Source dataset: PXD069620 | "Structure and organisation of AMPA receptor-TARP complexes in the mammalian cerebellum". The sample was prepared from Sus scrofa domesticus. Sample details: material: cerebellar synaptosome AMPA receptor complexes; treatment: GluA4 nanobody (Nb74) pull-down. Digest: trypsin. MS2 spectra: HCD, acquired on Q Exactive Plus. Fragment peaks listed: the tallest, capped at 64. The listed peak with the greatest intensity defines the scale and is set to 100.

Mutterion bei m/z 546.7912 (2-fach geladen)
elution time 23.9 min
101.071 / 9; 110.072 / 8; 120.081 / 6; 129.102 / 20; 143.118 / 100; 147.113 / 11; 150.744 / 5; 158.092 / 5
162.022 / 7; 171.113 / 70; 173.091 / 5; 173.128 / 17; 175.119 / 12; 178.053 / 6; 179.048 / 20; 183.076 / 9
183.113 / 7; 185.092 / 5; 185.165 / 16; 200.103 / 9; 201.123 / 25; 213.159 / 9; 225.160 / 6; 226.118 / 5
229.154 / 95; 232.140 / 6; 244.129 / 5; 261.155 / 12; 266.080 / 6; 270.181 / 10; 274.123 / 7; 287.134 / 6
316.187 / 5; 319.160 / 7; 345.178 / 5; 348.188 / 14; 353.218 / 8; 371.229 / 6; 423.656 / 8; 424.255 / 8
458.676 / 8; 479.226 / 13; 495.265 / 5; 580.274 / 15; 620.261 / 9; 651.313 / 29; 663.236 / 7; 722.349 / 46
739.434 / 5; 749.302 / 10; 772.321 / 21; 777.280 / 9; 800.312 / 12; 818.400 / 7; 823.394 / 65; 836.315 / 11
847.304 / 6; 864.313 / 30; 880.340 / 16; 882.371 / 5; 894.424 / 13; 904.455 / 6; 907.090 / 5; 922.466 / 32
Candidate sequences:
1) AVVTAATMSNK (very strong, 99%)
Modifications: none
Chemical formula: C45H81N13O16S
Theoretical neutral mass: 1091.5645 Da
Precursor error: +3.1 ppm
Explained intensity: 54%
Backbone bonds with an ion: 9 of 10
Order not fixed by the main ion series: A1-V2
Interpreted peaks:
  129.102 y1-H2O
  143.118 a2
  147.113 y1
  171.113 b2
  173.091 internal-TA
  173.128 internal-VT-CO
  183.113 internal-VT-H2O
  201.123 internal-VT
  244.129 y2-NH3
  261.155 y2
  270.181 b3
  345.178 internal-TAAT
  348.188 y3
  353.218 b4-H2O
  371.229 b4
  424.255 b5-H2O
  479.226 y4
  580.274 y5
  651.313 y6
  722.349 y7
  823.394 y8
  904.455 y9-H2O
  922.466 y9